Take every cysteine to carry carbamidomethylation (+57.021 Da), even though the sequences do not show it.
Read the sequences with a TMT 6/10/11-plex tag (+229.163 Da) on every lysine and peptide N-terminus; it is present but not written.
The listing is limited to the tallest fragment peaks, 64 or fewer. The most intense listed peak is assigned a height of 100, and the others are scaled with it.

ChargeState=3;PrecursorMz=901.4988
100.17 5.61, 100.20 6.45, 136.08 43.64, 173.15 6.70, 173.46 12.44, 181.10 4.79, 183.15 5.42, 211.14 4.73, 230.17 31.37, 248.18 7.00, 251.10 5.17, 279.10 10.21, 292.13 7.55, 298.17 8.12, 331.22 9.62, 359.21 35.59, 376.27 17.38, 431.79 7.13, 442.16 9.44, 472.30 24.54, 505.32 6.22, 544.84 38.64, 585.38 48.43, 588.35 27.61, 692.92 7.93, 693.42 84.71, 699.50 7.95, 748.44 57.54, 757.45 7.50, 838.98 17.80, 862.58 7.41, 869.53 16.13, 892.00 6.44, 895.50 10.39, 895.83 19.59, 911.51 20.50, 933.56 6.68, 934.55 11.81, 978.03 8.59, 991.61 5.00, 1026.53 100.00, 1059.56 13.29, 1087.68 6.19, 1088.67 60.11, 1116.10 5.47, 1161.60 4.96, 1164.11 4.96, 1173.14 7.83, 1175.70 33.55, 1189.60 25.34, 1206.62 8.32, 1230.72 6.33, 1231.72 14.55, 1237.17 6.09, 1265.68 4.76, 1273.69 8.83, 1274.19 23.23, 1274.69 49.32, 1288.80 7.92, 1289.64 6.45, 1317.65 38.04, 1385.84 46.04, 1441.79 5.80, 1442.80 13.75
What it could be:
1. ELLYYDYQPLSPEKEK (prob. 99%)
Matched intensity: 77%
Protein: Formate dehydrogenase (FDH, G0SGU4)
Location: 191-206
Species: Chaetomium thermophilum
Neutral mass: 2701.475 Da
Residues the ladder does not order: P9-L10
Fragment assignments: 376.27 -> y1; 505.32 -> y2; 862.58 -> y3; 431.79 -> y3^2+; 991.61 -> y4; 1088.67 -> y5; 544.84 -> y5^2+; 1175.70 -> y6; 588.35 -> y6^2+; 1385.84 -> y8; 693.42 -> y8^2+; 757.45 -> y9^2+; 838.98 -> y10^2+; 978.03 -> y12^2+; 1059.56 -> y13^2+; 1116.10 -> y14^2+; 359.21 -> b1; 472.30 -> b2; 585.38 -> b3; 748.44 -> b4; 911.51 -> b5; 1026.53 -> b6; 1189.60 -> b7; 1317.65 -> b8; 1164.11 -> b15^2+; 331.22 -> a1; 1161.60 -> a7; 895.50 -> precursor-H2O^3+; 895.83 -> precursor-NH3^3+; 183.15 -> internal PL-CO; 211.14 -> internal PL; 251.10 -> internal YD-CO; 279.10 -> internal YD; 292.13 -> internal YQ; 298.17 -> internal PLS; 442.16 -> internal YYD; 136.08 -> immonium Y; 230.17 -> intact tag

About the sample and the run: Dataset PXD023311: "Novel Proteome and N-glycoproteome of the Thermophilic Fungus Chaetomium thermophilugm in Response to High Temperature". Sample: Thermochaetoides thermophila. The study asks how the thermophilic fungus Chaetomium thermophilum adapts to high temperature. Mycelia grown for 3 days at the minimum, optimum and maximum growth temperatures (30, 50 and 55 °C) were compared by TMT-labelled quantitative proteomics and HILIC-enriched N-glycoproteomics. Conditions of this sample: strain: CGMCC 3.17990; material: mycelium; medium: CCM medium; time: 3 days growth; temperature: 30, 50 and 55 °C mixed in one TMT set; fraction: 18. Peptides were produced with trypsin as the protease. Fragment spectra were generated by HCD and measured on Q Exactive Plus.